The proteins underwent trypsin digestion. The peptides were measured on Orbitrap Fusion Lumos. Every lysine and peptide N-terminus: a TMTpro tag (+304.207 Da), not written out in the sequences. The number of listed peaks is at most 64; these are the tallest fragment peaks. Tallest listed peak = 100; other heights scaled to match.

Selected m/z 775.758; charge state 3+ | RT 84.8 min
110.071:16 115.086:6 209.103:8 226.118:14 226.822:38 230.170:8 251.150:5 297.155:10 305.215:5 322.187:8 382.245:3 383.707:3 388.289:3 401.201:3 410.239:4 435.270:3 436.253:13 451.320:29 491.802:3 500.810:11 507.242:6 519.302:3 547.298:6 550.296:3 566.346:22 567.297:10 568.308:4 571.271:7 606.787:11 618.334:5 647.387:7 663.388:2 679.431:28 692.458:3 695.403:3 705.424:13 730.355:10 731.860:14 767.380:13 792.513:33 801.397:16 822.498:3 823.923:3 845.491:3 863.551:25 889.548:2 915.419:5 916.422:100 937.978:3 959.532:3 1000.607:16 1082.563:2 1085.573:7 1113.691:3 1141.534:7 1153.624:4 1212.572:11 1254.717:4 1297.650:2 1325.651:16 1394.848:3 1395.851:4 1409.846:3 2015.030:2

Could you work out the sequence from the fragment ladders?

Precursor neutral mass is 2324.252 Da (m/z 775.758, charge state 3+).

y series (read from the C-terminus; start 19.018, water plus a proton):
y1 451.320: +432.302 = K(+304.21)
y2 566.346: +115.026 = D
y3 679.431: +113.085 = L/I
y4 792.513: +113.082 = L/I
y5 863.551: +71.038 = A
y6 1000.607: +137.056 = H
y7 1113.691: +113.084 = L/I
y 1409.846: +296.155 = a gap that this step does not resolve
Delta (MH+ - last y): 915.41 = a gap that this step does not resolve

From the N-terminus, the b series, with one proton (1.007) as its origin:
b1 436.253: +435.246 = M with the terminal +304.21
b2 567.297: +131.044 = M
b3 730.355: +163.058 = Y
b4 801.397: +71.042 = A
b5 916.422: +115.025 = D
b7 1141.534: +225.112 = possibly P + Q (order not shown)
b8 1212.572: +71.038 = A
b9 1325.651: +113.079 = L/I

What the steps support is MMYAD<225.112>ALHALLDK; they leave the rest open. L = Leu or Ile.

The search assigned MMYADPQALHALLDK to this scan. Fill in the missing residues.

PQ accounts for the 225.112 gap (calc. 225.111).
Peptide mass: 2324.252 Da (calculated).

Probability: 0.99
Assigned peaks: 916.422 b5, 792.513 y4, 451.320 y1, 679.431 y3, 863.551 y5, 566.346 y2, 1000.607 y6, 110.071 imm. H, 801.397 b4, 1325.651 b9, 226.118 internal-PQ, 731.860 b10²⁺, 705.424 y10²⁺, 767.380 b11²⁺, 436.253 b1, 500.810 y6²⁺, 1212.572 b8, 297.155 internal-PQA, 567.297 b2, 730.355 b3, 209.103 internal-HA, 322.187 internal-ALH, 1141.534 b7, 547.298 internal-PQALH, 618.334 internal-PQALHA, 251.150 internal-LH, 305.215 cleaved tag, 410.239 internal-PQAL, 823.923 b12²⁺, 1409.846 y10, 937.978 b14²⁺, 435.270 internal-LHAL, 491.802 y6-H2O²⁺, 1113.691 y7